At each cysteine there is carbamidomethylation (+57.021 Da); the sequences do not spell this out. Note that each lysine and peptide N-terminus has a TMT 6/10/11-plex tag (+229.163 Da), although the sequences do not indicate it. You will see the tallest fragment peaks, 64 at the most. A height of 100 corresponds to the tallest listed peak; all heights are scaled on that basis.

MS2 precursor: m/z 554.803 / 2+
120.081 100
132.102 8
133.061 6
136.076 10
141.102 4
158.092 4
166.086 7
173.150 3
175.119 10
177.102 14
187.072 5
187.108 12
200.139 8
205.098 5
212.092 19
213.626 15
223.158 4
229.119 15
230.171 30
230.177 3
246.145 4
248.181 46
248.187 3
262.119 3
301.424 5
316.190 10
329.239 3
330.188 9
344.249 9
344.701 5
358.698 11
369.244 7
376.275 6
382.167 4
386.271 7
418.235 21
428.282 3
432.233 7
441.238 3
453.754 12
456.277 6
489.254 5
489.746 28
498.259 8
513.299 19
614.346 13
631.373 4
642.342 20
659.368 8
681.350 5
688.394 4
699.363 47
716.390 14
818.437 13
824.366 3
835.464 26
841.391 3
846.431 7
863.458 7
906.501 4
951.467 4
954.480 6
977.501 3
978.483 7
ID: RSGEGFNL, 0.95
Formula: C45[13C]4H78N13[15N]O15; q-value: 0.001; Protein match: Neuronal-specific septin-3 (Septin3, A0A571BE69); Protein positions: 815-822; Taxon: Mus musculus
Peak identities: y1 132.102, y2 246.145, b1 386.271, b4 659.368, b4++ 330.188, b5 716.390, b5++ 358.698, b6 863.458, b6++ 432.233, b7 977.501, b7++ 489.254, y2-NH3 229.119, b2-NH3 456.277, b3-NH3 513.299, b4-NH3 642.342, b5-NH3 699.363, b6-NH3 846.431, a4 631.373, a5 688.394, a6 835.464, GF-CO internal 177.102, GE internal 187.072, GF internal 205.098, FN internal 262.119, Imm-F 120.081, whole tag 230.171

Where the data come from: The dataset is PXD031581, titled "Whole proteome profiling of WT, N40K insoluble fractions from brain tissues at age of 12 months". The sample was prepared from Mus musculus. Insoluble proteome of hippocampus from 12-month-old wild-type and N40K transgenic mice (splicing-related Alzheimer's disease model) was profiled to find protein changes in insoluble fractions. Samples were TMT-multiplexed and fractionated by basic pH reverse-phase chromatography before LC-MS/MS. The sample: run type: fraction series; material: hippocampus; time: 12 months of age; extract: RIPA-insoluble fraction (8 M urea, 2% SDS); tmt mix: wild type and N40K transgenic; fraction: 34. The digest was prepared with trypsin. Recorded with HCD fragmentation (instrument: Q Exactive HF).